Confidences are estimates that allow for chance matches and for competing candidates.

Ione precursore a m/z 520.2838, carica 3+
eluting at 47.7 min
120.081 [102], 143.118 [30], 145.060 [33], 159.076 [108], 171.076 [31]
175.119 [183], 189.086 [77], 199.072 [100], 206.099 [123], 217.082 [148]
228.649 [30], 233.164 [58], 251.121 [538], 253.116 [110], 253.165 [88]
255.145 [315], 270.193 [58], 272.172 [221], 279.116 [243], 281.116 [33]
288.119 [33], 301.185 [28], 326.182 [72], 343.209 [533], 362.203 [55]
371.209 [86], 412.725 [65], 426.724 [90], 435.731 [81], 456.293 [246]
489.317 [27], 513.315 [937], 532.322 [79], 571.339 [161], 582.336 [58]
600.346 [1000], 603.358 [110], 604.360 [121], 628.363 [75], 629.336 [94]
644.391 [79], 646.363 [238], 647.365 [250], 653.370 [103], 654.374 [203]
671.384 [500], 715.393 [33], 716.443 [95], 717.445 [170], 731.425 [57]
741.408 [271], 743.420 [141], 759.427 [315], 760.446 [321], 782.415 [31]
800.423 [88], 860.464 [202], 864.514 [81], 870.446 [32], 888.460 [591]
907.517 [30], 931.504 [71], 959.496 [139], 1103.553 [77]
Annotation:
600.346,y6
513.315,y5
888.460,b8
343.209,y3
671.384,y7
255.145,y2-NH3
741.408,b7-H2O
456.293,y4
272.172,y2
654.374,b6-H2O
860.464,a8
175.119,y1
571.339,b5
217.082,int. SE
959.496,b9
159.076,int. GT
653.370,y7-H2O
199.072,int. SE-H2O
800.423,y8
253.165,b2-NH3
371.209,b7-H2O^2+
435.731,b8-H2O^2+
1103.553,b11
189.086,int. TS
326.182,y3-NH3
931.504,a9
582.336,y6-H2O
270.193,b2
288.119,int. SEA
145.060,int. SG
870.446,b8-H2O
171.076,int. TS-H2O
782.415,y8-H2O
228.649,y4^2+
Leading candidate: LRIMGTSEASGLAPR
Match confidence: firm, 99%
PTMs: none
Theoretical neutral mass: 1557.8297 Da
Precursor neutral mass: 1557.830 Da
Order taken from the database: L1-R2, I3-G5, T6-S7

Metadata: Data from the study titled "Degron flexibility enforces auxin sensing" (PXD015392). The biological material was derived from Arabidopsis thaliana. The digesting enzyme was trypsin. Analysis was carried out on Q Exactive Plus.